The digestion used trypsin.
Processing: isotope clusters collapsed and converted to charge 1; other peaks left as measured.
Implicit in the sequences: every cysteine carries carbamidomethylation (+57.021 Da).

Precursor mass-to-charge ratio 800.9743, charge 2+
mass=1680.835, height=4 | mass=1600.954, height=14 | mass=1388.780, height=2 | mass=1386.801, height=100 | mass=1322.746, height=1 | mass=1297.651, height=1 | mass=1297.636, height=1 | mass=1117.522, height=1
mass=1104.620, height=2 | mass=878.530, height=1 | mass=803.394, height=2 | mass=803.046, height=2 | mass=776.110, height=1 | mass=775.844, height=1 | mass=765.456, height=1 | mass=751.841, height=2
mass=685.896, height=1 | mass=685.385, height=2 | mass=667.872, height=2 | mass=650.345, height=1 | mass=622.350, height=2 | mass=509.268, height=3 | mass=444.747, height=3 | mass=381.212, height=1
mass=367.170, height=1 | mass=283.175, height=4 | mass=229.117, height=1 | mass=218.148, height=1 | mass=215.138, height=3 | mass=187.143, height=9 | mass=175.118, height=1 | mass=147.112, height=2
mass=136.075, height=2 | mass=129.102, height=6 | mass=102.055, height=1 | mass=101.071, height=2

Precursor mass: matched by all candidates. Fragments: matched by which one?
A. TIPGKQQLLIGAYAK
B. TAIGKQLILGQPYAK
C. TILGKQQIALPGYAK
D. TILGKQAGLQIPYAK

Best fit: A

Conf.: near certain
Peak labels: imm Q (101.071), y1-18 (129.102), imm Y (136.075), y1 (147.112), a2 (187.143), b2 (215.138), y2 (218.148), int PGK (283.175), y3 (381.212), y5 (509.268), y6 (622.350), y13-17^2+ (685.385), y13 (1386.801)